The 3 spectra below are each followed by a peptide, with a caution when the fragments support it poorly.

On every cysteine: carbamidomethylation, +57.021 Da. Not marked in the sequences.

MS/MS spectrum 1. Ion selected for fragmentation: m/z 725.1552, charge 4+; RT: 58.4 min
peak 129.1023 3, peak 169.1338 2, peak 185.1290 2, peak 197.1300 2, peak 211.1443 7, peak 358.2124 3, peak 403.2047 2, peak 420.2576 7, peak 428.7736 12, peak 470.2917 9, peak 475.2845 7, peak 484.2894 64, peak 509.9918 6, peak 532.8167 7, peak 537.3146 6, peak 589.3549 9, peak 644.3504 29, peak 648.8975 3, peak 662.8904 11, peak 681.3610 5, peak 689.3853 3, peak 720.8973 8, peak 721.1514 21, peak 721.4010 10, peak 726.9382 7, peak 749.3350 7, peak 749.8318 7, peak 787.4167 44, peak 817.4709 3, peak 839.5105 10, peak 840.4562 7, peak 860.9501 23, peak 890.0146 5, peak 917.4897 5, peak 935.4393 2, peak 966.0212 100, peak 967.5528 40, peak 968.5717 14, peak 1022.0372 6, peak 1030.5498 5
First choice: RKLPVSSAQPLFPTAGLADMTAELQKK
Confidence: 60%
Could also be: -
Peak labels:
y1-H2O 129.1023
PV-CO internal 169.1338
LA internal 185.1290
PV internal 197.1300
LP internal 211.1443
PLF internal 358.2124
b8^2+ 420.2576
b9-H2O^2+ 475.2845
b9^2+ 484.2894
b10^2+ 532.8167
b11^2+ 589.3549
y18^3+ 644.3504
b12^2+ 662.8904
precursor-NH3^4+ 720.8973
precursor-NH3^4+ 13C 721.1514
precursor-NH3^4+ 13C2 721.4010
y15^2+ 787.4167
y7 817.4709
b8 839.5105
y16^2+ 860.9501
y17^2+ 917.4897
y18^2+ 966.0212

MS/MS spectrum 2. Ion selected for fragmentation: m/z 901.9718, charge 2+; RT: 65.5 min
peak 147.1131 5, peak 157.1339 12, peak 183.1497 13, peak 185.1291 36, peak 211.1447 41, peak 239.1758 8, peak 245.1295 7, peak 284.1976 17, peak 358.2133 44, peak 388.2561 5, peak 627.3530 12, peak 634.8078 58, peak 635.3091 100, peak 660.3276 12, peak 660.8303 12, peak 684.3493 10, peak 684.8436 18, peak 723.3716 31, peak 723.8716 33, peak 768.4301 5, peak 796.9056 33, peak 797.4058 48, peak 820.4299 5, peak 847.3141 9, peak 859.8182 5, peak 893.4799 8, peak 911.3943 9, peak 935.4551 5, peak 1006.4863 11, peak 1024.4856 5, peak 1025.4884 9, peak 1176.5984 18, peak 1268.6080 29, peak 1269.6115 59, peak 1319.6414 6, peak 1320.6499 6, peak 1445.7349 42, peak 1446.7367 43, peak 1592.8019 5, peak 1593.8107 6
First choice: PLFPTAGLADMTAELQK
Confidence: 99%
Could also be: -
PTMs: none
Mass error: +0.3 ppm
Order not fixed by the main ion series: P1-L2, P4-A6, G7-L8, M11-E14, L15-Q16
Peak labels:
y1 147.1131
a2 183.1497
b2 211.1447
b3 358.2133
y3 388.2561
b6 627.3530
y14^2+ 723.3716
y14^2+ 13C 723.8716
y15^2+ 796.9056
y15^2+ 13C 797.4058
y7 820.4299
y8 935.4551
y9 1006.4863
y11 1176.5984
y14 1445.7349
y14 13C 1446.7367
y15 1592.8019
y15 13C 1593.8107

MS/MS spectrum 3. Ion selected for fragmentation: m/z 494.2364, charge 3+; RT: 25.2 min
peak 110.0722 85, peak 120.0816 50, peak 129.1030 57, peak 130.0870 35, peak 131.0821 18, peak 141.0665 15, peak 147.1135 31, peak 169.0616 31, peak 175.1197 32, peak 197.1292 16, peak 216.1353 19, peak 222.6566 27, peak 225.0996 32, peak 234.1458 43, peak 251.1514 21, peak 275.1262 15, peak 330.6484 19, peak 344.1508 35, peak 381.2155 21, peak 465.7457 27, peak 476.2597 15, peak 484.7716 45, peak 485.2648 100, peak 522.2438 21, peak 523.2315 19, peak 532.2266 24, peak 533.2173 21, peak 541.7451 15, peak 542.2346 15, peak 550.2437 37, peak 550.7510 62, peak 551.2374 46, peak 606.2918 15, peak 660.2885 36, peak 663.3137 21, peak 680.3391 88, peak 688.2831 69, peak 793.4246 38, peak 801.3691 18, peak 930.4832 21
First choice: [Gln->pyro-Glu]-QGGTSHHLGQNFSK
Confidence: 99%
Could also be: -
PTMs: cyclisation to pyroglutamate on the N-terminus
Mass error: +1.3 ppm
Order not fixed by the main ion series: Q1-G2, G3-H6, G9-N11
Peak labels:
imm H 110.0722
imm F 120.0816
y1-H2O 129.1030
y1-NH3 130.0870
a2 141.0665
y1 147.1135
b2 169.0616
y2-H2O 216.1353
SH internal 225.0996
y2 234.1458
HL internal 251.1514
HH internal 275.1262
y3 381.2155
y8^2+ 465.7457
b6-H2O 533.2173
b11-H2O^2+ 541.7451
b11-NH3^2+ 542.2346
b11^2+ 550.7510
y5-NH3 606.2918
a7 660.2885
y6-NH3 663.3137
y6 680.3391
b7 688.2831
y7 793.4246
b8 801.3691
y8 930.4832

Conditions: The specimen is from Homo sapiens. Frag. method: HCD.